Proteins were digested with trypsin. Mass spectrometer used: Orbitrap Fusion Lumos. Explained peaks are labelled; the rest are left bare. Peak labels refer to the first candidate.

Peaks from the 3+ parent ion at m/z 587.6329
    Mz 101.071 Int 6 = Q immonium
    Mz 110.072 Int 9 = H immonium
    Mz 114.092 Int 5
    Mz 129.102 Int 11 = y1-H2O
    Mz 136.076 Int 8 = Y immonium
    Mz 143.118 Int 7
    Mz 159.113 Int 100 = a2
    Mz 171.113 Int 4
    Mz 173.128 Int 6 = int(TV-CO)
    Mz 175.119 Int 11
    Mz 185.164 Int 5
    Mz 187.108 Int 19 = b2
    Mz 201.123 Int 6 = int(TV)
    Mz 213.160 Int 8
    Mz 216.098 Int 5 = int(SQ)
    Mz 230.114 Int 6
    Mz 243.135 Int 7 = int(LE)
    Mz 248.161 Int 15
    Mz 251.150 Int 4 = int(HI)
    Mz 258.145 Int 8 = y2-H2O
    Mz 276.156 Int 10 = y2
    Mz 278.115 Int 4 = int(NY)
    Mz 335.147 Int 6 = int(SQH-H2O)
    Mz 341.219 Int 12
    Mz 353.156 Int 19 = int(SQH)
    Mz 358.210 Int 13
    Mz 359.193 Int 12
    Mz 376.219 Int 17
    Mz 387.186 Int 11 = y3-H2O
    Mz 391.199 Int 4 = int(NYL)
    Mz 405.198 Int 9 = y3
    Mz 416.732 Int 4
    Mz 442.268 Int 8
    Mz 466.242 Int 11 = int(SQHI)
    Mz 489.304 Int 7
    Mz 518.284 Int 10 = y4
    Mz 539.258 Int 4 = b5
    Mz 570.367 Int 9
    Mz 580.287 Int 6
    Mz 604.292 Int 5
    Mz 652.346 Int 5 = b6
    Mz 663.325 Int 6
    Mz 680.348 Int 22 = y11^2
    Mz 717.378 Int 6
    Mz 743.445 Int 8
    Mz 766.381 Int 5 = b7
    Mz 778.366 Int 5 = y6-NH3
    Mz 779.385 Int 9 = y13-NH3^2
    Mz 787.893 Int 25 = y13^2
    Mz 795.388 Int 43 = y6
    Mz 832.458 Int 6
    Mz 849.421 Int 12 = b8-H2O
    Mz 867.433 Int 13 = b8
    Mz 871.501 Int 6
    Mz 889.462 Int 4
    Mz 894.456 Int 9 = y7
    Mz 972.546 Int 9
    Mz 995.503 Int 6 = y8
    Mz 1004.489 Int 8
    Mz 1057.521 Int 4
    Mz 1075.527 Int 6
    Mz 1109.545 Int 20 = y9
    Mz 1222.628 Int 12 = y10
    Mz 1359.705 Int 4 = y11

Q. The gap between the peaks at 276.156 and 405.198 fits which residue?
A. A difference of 129.042 is observed; it matches glutamate (E), residue mass 129.043.

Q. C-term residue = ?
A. K, that is, lysine.

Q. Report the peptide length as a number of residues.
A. Number of residues: 15.

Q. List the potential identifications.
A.
#1 SVSQHINTVNYLEEK (near certain)

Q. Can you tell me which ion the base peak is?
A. m/z 159.113 = a2; the first 2 residues (SV), charge 1+, minus CO.

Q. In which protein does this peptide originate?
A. Type II secretion system protein I (epsI, P45775), residues 29 to 43.

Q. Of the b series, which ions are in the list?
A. b2, b5, b6, b7 and b8.